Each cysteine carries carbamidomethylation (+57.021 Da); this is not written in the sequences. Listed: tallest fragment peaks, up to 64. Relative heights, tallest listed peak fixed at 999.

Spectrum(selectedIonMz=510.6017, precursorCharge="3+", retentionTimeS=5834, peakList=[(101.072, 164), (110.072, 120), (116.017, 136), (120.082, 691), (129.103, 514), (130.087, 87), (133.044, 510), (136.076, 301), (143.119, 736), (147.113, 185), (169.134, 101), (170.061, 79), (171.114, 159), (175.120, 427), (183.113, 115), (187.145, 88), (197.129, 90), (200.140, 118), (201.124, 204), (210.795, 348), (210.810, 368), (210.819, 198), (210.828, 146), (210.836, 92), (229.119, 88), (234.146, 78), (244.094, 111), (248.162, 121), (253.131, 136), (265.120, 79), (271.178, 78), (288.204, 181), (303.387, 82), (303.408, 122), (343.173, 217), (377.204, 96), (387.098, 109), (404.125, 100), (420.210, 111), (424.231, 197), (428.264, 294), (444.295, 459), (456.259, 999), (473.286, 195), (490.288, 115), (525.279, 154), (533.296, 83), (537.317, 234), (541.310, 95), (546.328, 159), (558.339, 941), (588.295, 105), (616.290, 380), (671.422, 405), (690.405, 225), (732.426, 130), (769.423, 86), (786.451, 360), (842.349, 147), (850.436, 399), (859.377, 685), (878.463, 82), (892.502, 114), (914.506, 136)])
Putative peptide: RDALCQDLNGVLR
Assignment confidence: 99%
Modifications: only the fixed ones
Theoretical neutral mass: 1528.7780 Da
Error: +3.4 ppm
Share of listed intensity explained: 46%
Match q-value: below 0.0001
From protein: Salivary glue protein Sgs-3 (Sgs3, P02840)
Protein's organism: Drosophila melanogaster
Neutral mass: 1528.783 Da
Residues the ladder does not order: R1-A3, G10-V11
Assigned peaks: 101.072 (immonium Q), 133.044 (immonium C(cam)), 175.120 (y1), 271.178 (y2-NH3), 288.204 (y2), 343.173 (b3), 404.125 (int(CQD)), 428.264 (a4), 444.295 (y4), 456.259 (b4), 541.310 (y5-NH3), 558.339 (y5), 588.295 (a5), 616.290 (b5), 671.422 (y6), 769.423 (y7-NH3), 786.451 (y7), 842.349 (b7-NH3), 859.377 (b7), 914.506 (y8)

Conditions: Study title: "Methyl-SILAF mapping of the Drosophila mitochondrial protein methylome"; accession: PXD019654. Organism: Drosophila melanogaster. The study maps mitochondrial protein methylation in Drosophila larvae using stable isotope labelling of amino acids in flies (methyl-SILAF) on holidic food. These runs appear to test whether folate species contribute methyl groups to proteins: larvae were fed heavy-labelled serine and total lysates were compared with a background run. The protein sample was treated with trypsin for digestion. Fragmentation used: HCD.